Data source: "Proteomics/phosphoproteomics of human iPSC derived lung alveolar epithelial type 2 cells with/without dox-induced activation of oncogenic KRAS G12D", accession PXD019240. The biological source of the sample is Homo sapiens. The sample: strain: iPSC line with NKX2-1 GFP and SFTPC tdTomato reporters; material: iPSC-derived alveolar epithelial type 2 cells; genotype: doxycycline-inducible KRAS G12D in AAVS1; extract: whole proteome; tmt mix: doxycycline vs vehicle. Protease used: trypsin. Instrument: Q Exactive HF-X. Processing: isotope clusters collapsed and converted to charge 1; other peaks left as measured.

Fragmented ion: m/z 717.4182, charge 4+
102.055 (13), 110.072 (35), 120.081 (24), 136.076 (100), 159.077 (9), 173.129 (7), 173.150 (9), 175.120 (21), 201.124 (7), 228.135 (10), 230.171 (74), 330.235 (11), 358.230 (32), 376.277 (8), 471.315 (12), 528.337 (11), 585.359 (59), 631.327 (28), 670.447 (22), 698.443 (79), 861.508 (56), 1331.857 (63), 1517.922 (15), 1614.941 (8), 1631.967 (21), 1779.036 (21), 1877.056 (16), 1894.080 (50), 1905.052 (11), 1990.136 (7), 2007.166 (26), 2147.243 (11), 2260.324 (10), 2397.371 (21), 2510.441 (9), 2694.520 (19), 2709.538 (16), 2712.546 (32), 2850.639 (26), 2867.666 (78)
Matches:
  (tmt)-QLGGLYINFNADK(tmt)LQSNK(tmt)R, 0.98
Modifications: a TMT 6/10/11-plex tag on the N-terminus, a TMT 6/10/11-plex tag on K13 and a TMT 6/10/11-plex tag on K18
Backbone bonds with an ion: 11 of 18
Organism: Homo sapiens
Order not fixed by the main ion series: I7-N8, A11-D12, K13-K18
Peak assignments: 120.081 -> F immonium, 136.076 -> Y immonium, 175.120 -> y1+, 228.135 -> IN internal, 230.171 -> tag ion, 330.235 -> a1+, 358.230 -> b1+, 471.315 -> b2+, 528.337 -> b3+, 585.359 -> b4+, 670.447 -> a5+, 698.443 -> b5+, 861.508 -> b6+, 1331.857 -> y7+, 1517.922 -> y9+, 1614.941 -> y10-NH3+, 1631.967 -> y10+, 1779.036 -> y11+